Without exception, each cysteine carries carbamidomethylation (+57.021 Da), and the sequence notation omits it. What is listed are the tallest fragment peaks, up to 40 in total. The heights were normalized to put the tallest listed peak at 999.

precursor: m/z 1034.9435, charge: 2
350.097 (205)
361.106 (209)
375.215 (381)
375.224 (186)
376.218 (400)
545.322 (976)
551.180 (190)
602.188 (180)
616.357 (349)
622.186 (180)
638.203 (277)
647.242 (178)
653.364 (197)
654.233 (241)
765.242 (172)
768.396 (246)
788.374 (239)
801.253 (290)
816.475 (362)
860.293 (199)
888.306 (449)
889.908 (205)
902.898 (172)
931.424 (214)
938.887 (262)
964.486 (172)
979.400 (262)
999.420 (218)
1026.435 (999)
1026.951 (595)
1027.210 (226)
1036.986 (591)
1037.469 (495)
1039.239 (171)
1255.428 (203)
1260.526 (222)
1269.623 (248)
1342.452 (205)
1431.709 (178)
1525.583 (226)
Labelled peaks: 1026.435 (precursor-NH3++); 545.322 (y5); 888.306 (b9); 816.475 (y8); 616.357 (y6); 801.253 (b8); 638.203 (b7); 788.374 (y15++); 350.097 (M[+15.9949]SD internal); 551.180 (b6); 375.224 (y3); 1431.709 (y13)
Candidate sequences: {"GSM[+15.9949]SDGSYSSDYSLAAVDLK": "highly likely"}
Precursor error: -10.5 ppm
Backbone bonds with an ion: 9 of 19
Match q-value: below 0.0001
Precursor neutral mass: 2067.872 Da

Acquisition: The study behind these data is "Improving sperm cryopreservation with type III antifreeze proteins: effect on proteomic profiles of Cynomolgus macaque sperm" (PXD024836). Sample conditions: organism: Macaca fascicularis; material: sperm. Protein digestion was performed with trypsin. MS/MS acquired on timsTOF Pro.